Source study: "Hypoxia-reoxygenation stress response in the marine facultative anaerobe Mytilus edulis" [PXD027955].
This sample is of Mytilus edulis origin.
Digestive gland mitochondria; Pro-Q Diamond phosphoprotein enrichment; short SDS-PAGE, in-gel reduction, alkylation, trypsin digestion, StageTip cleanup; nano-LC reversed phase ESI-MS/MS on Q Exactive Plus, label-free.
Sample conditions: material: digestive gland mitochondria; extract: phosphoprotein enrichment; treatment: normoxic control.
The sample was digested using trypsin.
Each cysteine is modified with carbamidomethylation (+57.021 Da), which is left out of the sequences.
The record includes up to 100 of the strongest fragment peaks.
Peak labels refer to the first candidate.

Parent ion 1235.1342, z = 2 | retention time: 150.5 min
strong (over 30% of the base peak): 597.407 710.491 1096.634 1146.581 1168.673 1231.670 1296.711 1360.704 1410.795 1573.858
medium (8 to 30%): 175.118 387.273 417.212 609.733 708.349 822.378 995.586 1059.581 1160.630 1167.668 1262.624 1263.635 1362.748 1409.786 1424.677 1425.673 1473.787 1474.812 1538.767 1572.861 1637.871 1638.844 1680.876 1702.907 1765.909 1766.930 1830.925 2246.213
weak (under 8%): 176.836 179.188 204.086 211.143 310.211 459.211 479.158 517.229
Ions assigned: 175.118 -> y(1) +R; 387.273 -> y(3) +VI; 597.407 -> y(5) +PL; 710.491 -> y(6) +I; 1059.581 -> y(9) +SM[+15.9949]D; 1160.630 -> y(10) +T; 1231.670 -> y(11) +A; 1360.704 -> y(12) +E; 1473.787 -> y(13) +I; 1765.909 -> y(15) +EY; 995.586 -> y(9)-CH4SO; 1096.634 -> y(10)-CH4SO; 1167.668 -> y(11)-CH4SO; 1296.711 -> y(12)-CH4SO; 1572.861 -> y(14)-CH4SO; 310.211 -> int. PLV; 459.211 -> int. SLEE; 1168.673 -> y(11)-CH4SO iso1
Candidates, best first:
1) LFGGSLEEYIEATSM[+15.9949]DIPLVIR | 90%
PTMs: oxidation on M15 | Precursor error: +1.2 ppm | Intensity explained: 53% | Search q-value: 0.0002 | Source protein: SRGAP (MEDL_34433, A0A8S3SLG4) | Residues: 88-109 | Organism: Mytilus edulis | Neutral mass: 2468.254 Da | Order taken from the database: L1-E7, E8-Y9, S14-D16, P18-L19, V20-I21